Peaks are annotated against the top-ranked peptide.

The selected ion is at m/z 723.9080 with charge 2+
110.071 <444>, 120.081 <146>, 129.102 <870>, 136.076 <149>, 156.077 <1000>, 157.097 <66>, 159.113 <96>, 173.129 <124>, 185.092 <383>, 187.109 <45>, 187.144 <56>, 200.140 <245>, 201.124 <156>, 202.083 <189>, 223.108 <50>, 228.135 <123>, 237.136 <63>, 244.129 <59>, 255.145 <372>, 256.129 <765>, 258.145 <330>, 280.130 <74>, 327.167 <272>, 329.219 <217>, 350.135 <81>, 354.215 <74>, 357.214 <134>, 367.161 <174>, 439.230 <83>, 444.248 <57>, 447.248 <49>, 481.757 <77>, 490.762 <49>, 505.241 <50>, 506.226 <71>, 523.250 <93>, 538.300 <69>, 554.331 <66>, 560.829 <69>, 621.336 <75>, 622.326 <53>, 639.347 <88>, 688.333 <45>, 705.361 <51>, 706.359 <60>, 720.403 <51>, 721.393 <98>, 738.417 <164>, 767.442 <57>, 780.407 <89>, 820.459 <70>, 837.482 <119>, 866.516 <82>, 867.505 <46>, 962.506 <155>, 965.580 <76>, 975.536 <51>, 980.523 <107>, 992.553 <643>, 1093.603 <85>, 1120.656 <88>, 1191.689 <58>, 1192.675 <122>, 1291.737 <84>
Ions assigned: y1 at 156.077, y2 at 255.145, y3 at 354.215, y5 at 554.331, y9 at 992.553, y10 at 1120.656, y10^2+ at 560.829, y11 at 1191.689, b2 at 185.092, b3 at 256.129, b4 at 327.167, b8 at 780.407, b9^2+ at 447.248, b10 at 980.523, b10^2+ at 490.762, b11 at 1093.603, b12 at 1192.675, b13 at 1291.737, y2-H2O at 237.136, y9-NH3 at 975.536, b10-H2O at 962.506, b10-H2O^2+ at 481.757, b11-H2O^2+ at 538.300, a2 at 157.097, a3 at 228.135, int LS-CO at 173.129, int AK at 200.140, int LS at 201.124, int PNNL at 439.230, int PNNLSL at 639.347, H immonium at 110.071
Putative IDs: {"[Acetyl]-AAAAKPNNLSLVVH": "99%"}
Mods: acetylation on the N-terminus; Formula: C64H107N19O19; Monoisotopic mass: 1445.7991 Da; Intensity explained: 61%; Order not shown by the fragments: A1-A2, P6-N8

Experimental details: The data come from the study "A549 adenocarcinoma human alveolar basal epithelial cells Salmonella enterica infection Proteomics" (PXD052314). The study covers Escherichia coli and Homo sapiens. Conditions of this sample: strain: A549; material: cells. Digestion protocol: none (no protease). Fragmentation: HCD; instrument: Orbitrap Exploris 480.